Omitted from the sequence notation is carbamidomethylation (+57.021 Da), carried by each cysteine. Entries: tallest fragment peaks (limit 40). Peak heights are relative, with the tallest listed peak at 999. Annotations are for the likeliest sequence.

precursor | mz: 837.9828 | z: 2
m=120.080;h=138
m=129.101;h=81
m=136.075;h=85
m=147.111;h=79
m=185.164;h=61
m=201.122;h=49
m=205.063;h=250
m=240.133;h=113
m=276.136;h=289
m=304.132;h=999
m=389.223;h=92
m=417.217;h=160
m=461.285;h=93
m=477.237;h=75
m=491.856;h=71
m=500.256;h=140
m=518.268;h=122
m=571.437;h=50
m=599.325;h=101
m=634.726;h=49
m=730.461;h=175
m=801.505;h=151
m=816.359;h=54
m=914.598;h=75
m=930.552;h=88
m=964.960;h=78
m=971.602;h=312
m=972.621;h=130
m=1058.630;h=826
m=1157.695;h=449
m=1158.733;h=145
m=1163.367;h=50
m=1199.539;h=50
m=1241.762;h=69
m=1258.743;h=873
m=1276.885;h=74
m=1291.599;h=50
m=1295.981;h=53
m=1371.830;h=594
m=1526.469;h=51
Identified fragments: [(129.101, "y1-H2O"), (147.111, "y1"), (201.122, "int. TV"), (205.063, "b2"), (240.133, "b3-CH4SO"), (276.136, "a3"), (304.132, "b3"), (389.223, "a4"), (417.217, "b4"), (461.285, "y4"), (500.256, "b5-H2O"), (518.268, "b5"), (599.325, "b6-H2O"), (730.461, "y7"), (801.505, "y8"), (971.602, "y10"), (1058.630, "y11"), (1157.695, "y12"), (1258.743, "y13"), (1371.830, "y14")]
Plausible peptides: {"M[+15.9949]GVITVSGLAGLVSARK": "near certain"}
Modifications: oxidation on M1; Molecular formula: C72H131N21O22S; Source protein: MICOS complex subunit MIC27 (APOOL, Q6UXV4); Position in protein: 115-131; Organism: Homo sapiens

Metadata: Source organism: Homo sapiens. The digest was prepared with trypsin. MS/MS fragmentation: HCD.